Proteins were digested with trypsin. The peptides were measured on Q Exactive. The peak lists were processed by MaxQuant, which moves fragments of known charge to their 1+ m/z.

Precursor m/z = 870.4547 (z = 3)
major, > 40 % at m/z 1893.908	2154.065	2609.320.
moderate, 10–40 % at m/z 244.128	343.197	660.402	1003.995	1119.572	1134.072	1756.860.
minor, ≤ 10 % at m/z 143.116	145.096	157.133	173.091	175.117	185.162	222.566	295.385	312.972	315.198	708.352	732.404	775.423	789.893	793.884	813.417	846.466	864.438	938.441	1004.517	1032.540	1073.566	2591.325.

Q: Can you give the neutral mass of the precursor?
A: It comes to 2608.342 Da, via (m/z − 1.00728) × 3.

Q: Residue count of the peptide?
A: The peptide is 25 residues long.

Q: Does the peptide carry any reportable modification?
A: No.

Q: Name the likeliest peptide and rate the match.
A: {"TAAVIFLHGLGDTGHSWADALSTIR": "99%"}

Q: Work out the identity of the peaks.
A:
145.096  a2
173.091  b2
175.117  y1
244.128  b3
315.198  a4
343.197  b4
660.402  y6
775.423  y7
793.884  y15^2+
846.466  y8
864.438  precursor-H2O^3+
938.441  y18-H2O^2+
1003.995  y19^2+
1032.540  y9
1119.572  y10
1134.072  y21^2+
1756.860  y17
1893.908  y18
2154.065  y20
2609.320  precursor

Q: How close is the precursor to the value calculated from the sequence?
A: The computed m/z is 870.4539; the error is therefore +1.0 ppm.

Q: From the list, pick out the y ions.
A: y1, y6, y7, y8, y9, y10, y15, y17, y18, y19, y20 and y21.